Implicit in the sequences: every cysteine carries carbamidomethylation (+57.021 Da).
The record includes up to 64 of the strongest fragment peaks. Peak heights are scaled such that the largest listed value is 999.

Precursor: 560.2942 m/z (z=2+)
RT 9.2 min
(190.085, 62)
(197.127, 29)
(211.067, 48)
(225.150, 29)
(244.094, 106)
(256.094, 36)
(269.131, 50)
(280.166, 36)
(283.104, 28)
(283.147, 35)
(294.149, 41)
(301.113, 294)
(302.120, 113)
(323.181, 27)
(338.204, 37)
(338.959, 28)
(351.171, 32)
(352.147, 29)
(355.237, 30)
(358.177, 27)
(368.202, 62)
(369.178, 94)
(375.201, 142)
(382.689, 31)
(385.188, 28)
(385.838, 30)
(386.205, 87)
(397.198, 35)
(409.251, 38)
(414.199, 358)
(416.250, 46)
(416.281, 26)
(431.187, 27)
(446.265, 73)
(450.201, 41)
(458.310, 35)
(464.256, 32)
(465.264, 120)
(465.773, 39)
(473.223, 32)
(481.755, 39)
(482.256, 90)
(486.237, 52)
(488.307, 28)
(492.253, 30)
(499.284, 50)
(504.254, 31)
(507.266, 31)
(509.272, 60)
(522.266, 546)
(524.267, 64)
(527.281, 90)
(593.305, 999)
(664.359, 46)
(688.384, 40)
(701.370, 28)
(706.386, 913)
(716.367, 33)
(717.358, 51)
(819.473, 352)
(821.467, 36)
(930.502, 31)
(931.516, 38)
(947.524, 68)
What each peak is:
| m/z | ion |
|---|---|
| 375.201 | y3 +AER |
| 522.266 | y4 +F |
| 593.305 | y5 +A |
| 706.386 | y6 +L |
| 819.473 | y7 +L |
| 947.524 | y8 +Q |
| 301.113 | b3 +GDQ |
| 414.199 | b4 +L |
| 527.281 | b5 +L |
| 358.177 | y3-NH3 |
| 504.254 | y4-H2O |
| 688.384 | y6-H2O |
| 930.502 | y8-NH3 |
| 465.264 | y8-H2O 2+ |
| 283.104 | b3-H2O |
| 509.272 | b5-H2O |
| 386.205 | a4 |
| 499.284 | a5 |
| 244.094 | DQ internal |
Rank 1: GDQLLAFAER 99%
Mods: none
Formula: C49H78N14O16
Calculated mass: 1118.5720 Da
Intensity explained: 70%
Protein match: Endo-1,4-beta-xylanase Z (xynZ, P10478)
Position in protein: 579-588
Measured neutral mass: 1118.574 Da

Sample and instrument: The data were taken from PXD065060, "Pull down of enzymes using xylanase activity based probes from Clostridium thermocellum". The analysed material came from Acetivibrio thermocellus DSM 2360. Experimental condition: strain: DSM 2360; material: secretome; medium: MTC medium with cellobiose. Digestion of the proteins employed trypsin. Recorded on timsTOF HT.